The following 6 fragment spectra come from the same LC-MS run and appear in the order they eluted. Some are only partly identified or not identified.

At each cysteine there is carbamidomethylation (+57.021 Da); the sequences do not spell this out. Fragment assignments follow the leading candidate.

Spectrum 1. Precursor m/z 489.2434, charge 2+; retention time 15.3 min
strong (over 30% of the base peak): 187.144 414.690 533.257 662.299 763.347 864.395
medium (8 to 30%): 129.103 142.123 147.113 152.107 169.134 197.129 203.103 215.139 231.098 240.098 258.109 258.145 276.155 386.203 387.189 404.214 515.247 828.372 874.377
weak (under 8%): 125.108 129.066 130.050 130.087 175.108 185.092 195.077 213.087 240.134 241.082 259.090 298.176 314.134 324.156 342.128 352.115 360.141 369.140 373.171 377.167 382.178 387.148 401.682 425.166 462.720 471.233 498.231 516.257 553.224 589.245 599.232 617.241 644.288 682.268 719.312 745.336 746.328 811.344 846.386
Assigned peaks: 147.113: y1, 276.155: y2, 404.214: y3, 533.257: y4, 662.299: y5, 763.347: y6, 382.178: y6++, 864.395: y7, 215.139: b2, 129.103: y1-H2O, 130.087: y1-NH3, 258.145: y2-H2O, 386.203: y3-H2O, 387.189: y3-NH3, 515.247: y4-H2O, 644.288: y5-H2O, 745.336: y6-H2O, 373.171: y6-H2O++, 846.386: y7-H2O, 197.129: b2-H2O, 298.176: b3-H2O, 187.144: a2, 175.108: TT-CO internal, 185.092: TT-H2O internal, 203.103: TT internal, 213.087: TE-H2O internal, 231.098: TE internal, 240.098: EQ-H2O internal, 241.082: EE-H2O internal, 258.109: EQ internal, 259.090: EE internal, 342.128: TEE-H2O internal, 360.141: TEE internal, 369.140: EEQ-H2O internal, 387.148: EEQ internal
Interpretation: LTTEEQEK [99%]
Neutral mass: 976.472 Da

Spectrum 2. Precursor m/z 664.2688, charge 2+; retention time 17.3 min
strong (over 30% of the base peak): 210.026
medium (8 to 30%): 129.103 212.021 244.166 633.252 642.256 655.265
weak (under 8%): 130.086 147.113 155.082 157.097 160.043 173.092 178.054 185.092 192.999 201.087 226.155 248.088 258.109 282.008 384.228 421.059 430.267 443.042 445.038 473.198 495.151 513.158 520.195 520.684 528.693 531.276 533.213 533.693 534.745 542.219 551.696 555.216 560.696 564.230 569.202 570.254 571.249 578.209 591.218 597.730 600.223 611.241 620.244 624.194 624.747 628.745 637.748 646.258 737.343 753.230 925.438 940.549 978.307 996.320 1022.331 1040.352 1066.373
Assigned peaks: nothing assigned
Interpretation: unknown
Neutral mass: 1326.523 Da

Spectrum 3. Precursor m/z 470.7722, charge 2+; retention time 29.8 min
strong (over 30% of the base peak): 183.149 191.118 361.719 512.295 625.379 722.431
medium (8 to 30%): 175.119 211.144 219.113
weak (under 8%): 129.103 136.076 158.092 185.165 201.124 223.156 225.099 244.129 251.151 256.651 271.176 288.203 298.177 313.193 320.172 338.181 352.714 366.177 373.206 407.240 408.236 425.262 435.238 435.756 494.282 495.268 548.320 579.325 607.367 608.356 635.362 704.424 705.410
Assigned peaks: 175.119: y1, 288.203: y2, 425.262: y3, 512.295: y4, 256.651: y4++, 625.379: y5, 313.193: y5++, 722.431: y6, 361.719: y6++, 219.113: b2, 158.092: y1-NH3, 271.176: y2-NH3, 408.236: y3-NH3, 494.282: y4-H2O, 495.268: y4-NH3, 607.367: y5-H2O, 608.356: y5-NH3, 704.424: y6-H2O, 705.410: y6-NH3, 352.714: y6-H2O++, 191.118: a2, 183.149: PI-CO internal, 201.124: IS internal, 211.144: PI internal, 223.156: HI-CO internal, 225.099: SH internal, 251.151: HI internal, 298.177: PIS internal, 320.172: ISH-H2O internal, 338.181: ISH internal, 435.238: PISH internal, 548.320: PISHI internal
Interpretation: AFPISHIR [99%]
Neutral mass: 939.530 Da

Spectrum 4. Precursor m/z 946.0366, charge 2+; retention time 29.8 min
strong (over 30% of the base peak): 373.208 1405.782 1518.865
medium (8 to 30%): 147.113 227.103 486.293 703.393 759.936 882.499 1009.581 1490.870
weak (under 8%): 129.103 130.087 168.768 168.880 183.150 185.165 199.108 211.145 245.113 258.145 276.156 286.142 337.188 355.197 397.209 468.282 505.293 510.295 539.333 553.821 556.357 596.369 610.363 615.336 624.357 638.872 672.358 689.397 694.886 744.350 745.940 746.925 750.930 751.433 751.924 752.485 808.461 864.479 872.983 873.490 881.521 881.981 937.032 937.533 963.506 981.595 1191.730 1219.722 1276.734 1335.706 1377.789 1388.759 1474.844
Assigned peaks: 147.113: y1, 276.156: y2, 373.208: y3, 486.293: y4, 615.336: y5, 672.358: y6, 882.499: y8, 1335.706: y12, 556.357: b5, 752.485: b7, 881.521: b8, 1009.581: b9, 505.293: b9++, 553.821: b10++, 1219.722: b11, 610.363: b11++, 1276.734: b12, 638.872: b12++, 1405.782: b13, 703.393: b13++, 1518.865: b14, 759.936: b14++, 808.461: b15++, 872.983: b16++, 129.103: y1-H2O, 130.087: y1-NH3, 258.145: y2-H2O, 355.197: y3-H2O, 468.282: y4-H2O, 539.333: b5-NH3, 1388.759: b13-NH3, 694.886: b13-NH3++, 750.930: b14-H2O++, 1377.789: a13, 1490.870: a14, 937.032: p-H2O++, 183.150: PL-CO internal, 199.108: PE-CO internal, 211.145: PL internal, 227.103: PE internal, 397.209: PLGE internal, 510.295: PLGEI internal, 751.433: b14-H2O++ 13C, 873.490: b16++ 13C
Interpretation: SALKRPVEQPLGEIPEK [99%]
Neutral mass: 1890.059 Da

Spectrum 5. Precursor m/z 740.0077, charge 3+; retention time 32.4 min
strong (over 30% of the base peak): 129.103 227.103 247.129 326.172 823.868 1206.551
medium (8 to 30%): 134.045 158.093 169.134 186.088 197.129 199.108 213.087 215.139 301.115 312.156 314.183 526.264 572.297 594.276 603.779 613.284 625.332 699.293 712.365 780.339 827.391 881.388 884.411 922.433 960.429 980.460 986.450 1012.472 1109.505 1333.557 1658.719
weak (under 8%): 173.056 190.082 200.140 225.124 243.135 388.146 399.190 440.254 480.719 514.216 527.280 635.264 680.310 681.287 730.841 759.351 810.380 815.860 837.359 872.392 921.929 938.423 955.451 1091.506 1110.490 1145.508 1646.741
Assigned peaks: nothing assigned
Interpretation: unknown
Neutral mass: 2217.001 Da

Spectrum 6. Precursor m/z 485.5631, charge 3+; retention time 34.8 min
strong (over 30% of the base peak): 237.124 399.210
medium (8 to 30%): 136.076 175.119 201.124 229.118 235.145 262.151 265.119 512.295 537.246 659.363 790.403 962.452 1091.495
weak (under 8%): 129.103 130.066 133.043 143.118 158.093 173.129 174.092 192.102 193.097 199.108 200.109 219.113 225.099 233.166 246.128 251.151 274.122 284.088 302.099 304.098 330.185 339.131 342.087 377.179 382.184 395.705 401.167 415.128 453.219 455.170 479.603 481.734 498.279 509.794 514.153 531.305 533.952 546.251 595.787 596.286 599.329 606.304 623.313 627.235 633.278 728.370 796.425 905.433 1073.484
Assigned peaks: 175.119: y1, 262.151: y2, 399.210: y3, 200.109: y3++, 512.295: y4, 659.363: y5, 330.185: y5++, 790.403: y6, 395.705: y6++, 905.433: y7, 453.219: y7++, 962.452: y8, 481.734: y8++, 1091.495: y9, 546.251: y9++, 595.787: y10++, 265.119: b2, 158.093: y1-NH3, 382.184: y3-NH3, 1073.484: y9-H2O, 537.246: y9-H2O++, 237.124: a2, 201.124: VE-CO internal, 225.099: HS internal, 229.118: VE internal, 251.151: LH internal, 284.088: EGD-H2O internal, 302.099: EGD internal, 304.098: GDM internal, 401.167: VEGD internal, 136.076: imm. Y, 596.286: y10++ 13C
Interpretation: TYVEGDMFLHSR [99%]
Neutral mass: 1453.667 Da

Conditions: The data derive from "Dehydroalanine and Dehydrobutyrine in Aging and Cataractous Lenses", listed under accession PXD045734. Material from Homo sapiens was analysed. The study quantifies dehydroalanine and dehydrobutyrine modifications on human lens proteins as a function of donor age and age-related nuclear cataract. Lenses from donors of different age groups, with or without cataract, were dissected into regions and fractionated by solubility before label-free proteomics. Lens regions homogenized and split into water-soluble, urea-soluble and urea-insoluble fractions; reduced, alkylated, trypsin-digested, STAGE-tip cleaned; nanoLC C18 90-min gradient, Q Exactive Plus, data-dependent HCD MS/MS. Experimental condition: material: lens fiber cells; extract: urea-insoluble fraction. Digestion protease: trypsin. The spectra were recorded with HCD fragmentation.